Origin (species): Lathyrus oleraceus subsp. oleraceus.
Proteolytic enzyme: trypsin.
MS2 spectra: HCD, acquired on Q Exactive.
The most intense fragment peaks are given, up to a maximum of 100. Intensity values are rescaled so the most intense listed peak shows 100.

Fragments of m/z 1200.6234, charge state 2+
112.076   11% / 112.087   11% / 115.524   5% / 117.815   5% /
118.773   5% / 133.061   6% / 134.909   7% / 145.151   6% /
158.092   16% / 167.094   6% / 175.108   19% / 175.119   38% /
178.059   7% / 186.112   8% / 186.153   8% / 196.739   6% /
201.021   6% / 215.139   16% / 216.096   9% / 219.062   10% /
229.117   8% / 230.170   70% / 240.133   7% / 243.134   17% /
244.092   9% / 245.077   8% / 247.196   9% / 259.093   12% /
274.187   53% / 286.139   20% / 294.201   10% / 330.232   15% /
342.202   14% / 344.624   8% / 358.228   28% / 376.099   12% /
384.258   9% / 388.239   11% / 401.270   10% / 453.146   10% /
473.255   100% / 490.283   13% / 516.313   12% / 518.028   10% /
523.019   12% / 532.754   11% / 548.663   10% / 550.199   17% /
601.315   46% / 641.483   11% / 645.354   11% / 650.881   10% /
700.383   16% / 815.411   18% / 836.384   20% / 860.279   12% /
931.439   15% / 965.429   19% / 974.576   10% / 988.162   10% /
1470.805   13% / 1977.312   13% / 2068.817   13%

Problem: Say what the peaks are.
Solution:
112.087  immonium R-NH3
158.092  y1-NH3
175.119  y1
230.170  whole tag
274.187  y2
330.232  a1
342.202  int. ELV
358.228  b1
473.255  b2
516.313  y4
601.315  b3
645.354  y5
700.383  b4
815.411  b5
1470.805  y12

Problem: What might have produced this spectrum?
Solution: [TMT6plex]-QDQVDDEELLELVELEVR
How sure: near certain, 99%

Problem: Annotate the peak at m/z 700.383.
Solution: mz=700.383; ion=b4; description=the first 4 residues (QDQV), charge 1+

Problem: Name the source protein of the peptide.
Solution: Elongation factor Tu, chloroplastic (tufA, O24310, Pisum sativum), residues 217 to 234; number of other genes with the same peptide: 1.

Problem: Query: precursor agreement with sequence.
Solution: The m/z should be 1200.6208 in theory, so the error is +2.2 ppm.

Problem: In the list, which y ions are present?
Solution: y1, y2, y4, y5 and y12.